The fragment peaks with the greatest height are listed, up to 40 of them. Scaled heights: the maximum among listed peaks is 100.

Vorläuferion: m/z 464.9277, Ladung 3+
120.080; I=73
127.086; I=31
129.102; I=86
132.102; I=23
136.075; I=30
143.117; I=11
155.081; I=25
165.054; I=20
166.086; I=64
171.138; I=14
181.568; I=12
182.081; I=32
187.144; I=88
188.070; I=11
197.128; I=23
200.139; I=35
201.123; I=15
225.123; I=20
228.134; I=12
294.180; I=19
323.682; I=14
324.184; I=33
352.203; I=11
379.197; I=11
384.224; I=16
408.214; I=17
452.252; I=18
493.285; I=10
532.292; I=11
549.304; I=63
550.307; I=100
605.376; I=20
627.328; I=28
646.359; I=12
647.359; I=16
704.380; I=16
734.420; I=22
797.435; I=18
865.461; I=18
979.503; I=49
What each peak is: 166.09 y1 +F, 605.38 y5, 734.42 y6 +E, 865.46 y7 +M, 979.50 y8 +N, 646.36 y11^2+ +LAK, 197.13 b2-H2O, 187.14 a2, 120.08 imm(F)
Shortlist: {"TLAKNMEVRAIF": "confident"}
Precursor error: +1.3 ppm | Explained intensity: 32% | Bond coverage: 6 of 11 | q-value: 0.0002 | Protein: 2',3'-cyclic-nucleotide 3'-phosphodiesterase (CNP, P09543) | Organism: Homo sapiens | Measured neutral mass: 1391.761 Da | Residues whose order the peaks leave open: L2-K4, V8-I11

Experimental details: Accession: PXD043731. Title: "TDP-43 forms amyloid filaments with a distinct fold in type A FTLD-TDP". Organism(s): Homo sapiens. Cleaved with chymotrypsin. Setup: Orbitrap Eclipse, HCD.